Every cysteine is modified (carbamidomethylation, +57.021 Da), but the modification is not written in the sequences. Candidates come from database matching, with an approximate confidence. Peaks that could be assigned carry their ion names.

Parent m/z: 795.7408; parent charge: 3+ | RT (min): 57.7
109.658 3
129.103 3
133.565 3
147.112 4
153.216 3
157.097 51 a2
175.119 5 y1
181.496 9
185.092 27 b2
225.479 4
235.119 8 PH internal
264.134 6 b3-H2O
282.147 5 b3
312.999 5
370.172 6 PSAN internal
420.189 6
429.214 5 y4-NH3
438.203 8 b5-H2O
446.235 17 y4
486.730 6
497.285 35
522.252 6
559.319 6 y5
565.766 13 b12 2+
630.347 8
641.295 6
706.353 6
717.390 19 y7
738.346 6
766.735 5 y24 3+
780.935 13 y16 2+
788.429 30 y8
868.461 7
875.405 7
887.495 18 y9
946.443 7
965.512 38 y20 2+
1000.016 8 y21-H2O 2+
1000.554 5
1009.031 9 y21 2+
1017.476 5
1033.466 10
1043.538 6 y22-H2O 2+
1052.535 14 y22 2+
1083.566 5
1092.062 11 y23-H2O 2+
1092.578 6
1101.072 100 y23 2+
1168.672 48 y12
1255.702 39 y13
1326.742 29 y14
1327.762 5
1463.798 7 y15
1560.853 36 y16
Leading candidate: SPPSSPSANPHASPALVASALPSSR
Match confidence: 99%
PTMs: none
Precursor error: -3.3 ppm
Matched intensity: 77%
Cleavages seen: 16 of 24
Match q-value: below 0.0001
Organism: Toxoplasma gondii
Measured neutral mass: 2384.201 Da

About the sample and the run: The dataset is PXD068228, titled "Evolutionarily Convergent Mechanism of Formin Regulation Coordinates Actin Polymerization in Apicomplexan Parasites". The sample was prepared from Toxoplasma gondii ME49. Recorded for this sample: strain: ME49; extract: in-gel tryptic digest. The enzyme used for digestion was trypsin. What were the spectra measured on? Orbitrap Eclipse.